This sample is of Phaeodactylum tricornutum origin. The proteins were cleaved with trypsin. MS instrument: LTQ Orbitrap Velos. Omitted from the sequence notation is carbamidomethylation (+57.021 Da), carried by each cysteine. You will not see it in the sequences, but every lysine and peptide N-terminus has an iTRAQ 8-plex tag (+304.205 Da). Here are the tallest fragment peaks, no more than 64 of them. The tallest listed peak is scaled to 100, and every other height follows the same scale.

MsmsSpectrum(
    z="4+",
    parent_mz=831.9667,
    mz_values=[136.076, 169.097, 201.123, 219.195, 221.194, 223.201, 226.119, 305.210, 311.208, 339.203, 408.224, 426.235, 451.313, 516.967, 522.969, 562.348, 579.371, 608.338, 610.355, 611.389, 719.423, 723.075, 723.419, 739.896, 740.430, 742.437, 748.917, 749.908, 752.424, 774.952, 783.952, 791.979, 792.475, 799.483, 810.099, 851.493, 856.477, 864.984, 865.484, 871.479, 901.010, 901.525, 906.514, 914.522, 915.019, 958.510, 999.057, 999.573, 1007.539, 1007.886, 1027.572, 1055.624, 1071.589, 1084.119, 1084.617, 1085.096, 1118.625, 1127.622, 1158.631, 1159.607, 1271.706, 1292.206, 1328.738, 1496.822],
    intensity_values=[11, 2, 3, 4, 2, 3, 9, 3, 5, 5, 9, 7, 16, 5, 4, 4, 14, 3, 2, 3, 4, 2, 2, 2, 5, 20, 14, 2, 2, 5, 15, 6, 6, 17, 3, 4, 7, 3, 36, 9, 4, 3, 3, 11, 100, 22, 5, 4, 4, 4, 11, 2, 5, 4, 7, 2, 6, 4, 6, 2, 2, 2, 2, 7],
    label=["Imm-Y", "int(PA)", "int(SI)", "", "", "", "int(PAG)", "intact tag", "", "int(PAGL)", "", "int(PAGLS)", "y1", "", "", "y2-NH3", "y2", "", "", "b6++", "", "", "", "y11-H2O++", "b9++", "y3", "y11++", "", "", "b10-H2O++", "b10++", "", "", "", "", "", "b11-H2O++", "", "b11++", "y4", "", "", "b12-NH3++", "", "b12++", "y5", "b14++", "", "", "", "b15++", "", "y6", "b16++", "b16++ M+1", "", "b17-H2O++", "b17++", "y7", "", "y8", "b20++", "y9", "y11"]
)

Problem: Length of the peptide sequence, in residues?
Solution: Length: 23 residues.

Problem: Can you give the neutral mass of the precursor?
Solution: A neutral mass of 3323.838 Da follows from (m/z − 1.00728) × 4.

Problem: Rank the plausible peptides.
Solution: VKQGSIGSNSYVPAGLSLSEYQK 0.99